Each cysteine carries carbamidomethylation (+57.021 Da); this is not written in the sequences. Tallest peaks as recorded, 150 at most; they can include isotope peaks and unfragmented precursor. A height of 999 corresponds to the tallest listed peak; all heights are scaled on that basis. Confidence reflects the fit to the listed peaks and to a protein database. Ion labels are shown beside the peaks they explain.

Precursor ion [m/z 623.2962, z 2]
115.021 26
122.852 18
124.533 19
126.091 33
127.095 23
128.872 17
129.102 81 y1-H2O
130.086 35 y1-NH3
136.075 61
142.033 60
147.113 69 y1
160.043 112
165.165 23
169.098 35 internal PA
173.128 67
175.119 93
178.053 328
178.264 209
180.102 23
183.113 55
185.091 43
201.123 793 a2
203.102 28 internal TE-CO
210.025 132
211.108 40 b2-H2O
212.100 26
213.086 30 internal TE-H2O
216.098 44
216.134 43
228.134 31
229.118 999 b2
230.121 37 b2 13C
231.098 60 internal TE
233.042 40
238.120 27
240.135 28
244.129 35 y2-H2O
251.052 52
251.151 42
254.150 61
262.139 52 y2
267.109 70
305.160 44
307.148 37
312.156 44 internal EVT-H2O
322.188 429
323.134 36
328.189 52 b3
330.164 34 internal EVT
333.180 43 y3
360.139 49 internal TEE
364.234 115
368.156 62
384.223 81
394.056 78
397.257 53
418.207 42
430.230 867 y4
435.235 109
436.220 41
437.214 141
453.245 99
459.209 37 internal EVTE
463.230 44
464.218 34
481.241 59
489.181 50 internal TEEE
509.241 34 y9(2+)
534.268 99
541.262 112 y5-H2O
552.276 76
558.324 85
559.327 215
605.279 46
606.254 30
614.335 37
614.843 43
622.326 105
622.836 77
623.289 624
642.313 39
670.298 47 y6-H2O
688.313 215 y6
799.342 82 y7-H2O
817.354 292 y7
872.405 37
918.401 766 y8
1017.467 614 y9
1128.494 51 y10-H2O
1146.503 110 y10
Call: VEVTEEEPAS[+27.9949]K (good, 90%)
Mods: formylation on S10
Elemental formula: C52H84N12O23
Calculated monoisotopic mass: 1244.5772 Da
Mass error: +0.5 ppm
Explained intensity: 55%
Cleavages seen: 9 of 10
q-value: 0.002
Protein match: Surfeit locus protein 6 (Surf6, P70279)
Location: 197-207
Species: Mus musculus
Stretches of unproven order: none

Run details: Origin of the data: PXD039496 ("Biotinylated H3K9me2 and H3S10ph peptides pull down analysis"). Origin (species): Mus musculus. Recorded for this sample: strain: EGFP-SSC cell line; material: spermatogonial stem cell lysate; treatment: H3K9me2 peptide bait; time: 48 h differentiation co-culture; extract: biotin-streptavidin peptide pull-down, on-bead digest. Proteolysis: trypsin. Data acquired on Orbitrap Fusion Lumos. The peak lists were processed by MaxQuant, which moves fragments of known charge to their 1+ m/z.